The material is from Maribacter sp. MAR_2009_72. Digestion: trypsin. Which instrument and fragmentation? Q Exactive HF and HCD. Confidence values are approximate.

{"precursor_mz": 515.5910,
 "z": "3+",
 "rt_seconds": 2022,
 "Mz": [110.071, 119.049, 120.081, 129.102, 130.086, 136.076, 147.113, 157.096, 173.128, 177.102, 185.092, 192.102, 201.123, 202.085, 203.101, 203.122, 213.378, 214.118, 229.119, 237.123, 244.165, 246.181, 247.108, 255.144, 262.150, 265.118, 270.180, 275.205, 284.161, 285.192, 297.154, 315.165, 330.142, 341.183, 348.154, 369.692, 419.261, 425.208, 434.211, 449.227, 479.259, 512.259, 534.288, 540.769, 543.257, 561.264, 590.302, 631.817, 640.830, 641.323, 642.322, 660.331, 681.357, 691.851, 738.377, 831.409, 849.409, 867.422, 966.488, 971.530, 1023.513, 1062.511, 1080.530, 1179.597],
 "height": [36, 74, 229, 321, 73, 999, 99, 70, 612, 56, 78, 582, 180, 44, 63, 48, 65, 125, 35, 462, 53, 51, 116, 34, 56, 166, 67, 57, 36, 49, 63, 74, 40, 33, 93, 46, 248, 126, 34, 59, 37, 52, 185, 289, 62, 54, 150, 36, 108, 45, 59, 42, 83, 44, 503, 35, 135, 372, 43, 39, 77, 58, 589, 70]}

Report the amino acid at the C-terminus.
Lysine, symbol K.

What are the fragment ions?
{"y1 +K": 147.113, "y2 +K": 275.205, "y4 +GS": 419.261, "y5 +D": 534.288, "y6 +F": 681.357, "y6++": 341.183, "y7 +G": 738.377, "y7++": 369.692, "y8 +E": 867.422, "y8++": 434.211, "y9 +V": 966.488, "y10 +G": 1023.513, "y10++": 512.259, "y11 +G": 1080.530, "y11++": 540.769, "y12 +V": 1179.597, "y12++": 590.302, "y13++ +T": 640.830, "b2 +YT": 265.118, "y1-H2O": 129.102, "y1-NH3": 130.086, "y8-H2O": 849.409, "y8-H2O++": 425.208, "y11-H2O": 1062.511, "y13-H2O++": 631.817, "b2-H2O": 247.108, "b3-H2O": 348.154, "b6-H2O": 561.264, "b7-H2O": 660.331, "a2": 237.123, "internal VG": 157.096, "internal TV-CO": 173.128, "internal TT-H2O": 185.092, "internal TV": 201.123, "internal TT": 203.101, "internal VGG": 214.118, "internal VE": 229.119, "internal TVGG": 315.165, "imm F": 120.081, "imm Y": 136.076}

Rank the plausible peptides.
YTTVGGVEGFDGSKK - confident

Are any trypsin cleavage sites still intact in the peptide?
Missed cleavages: 1; C-terminal to K14.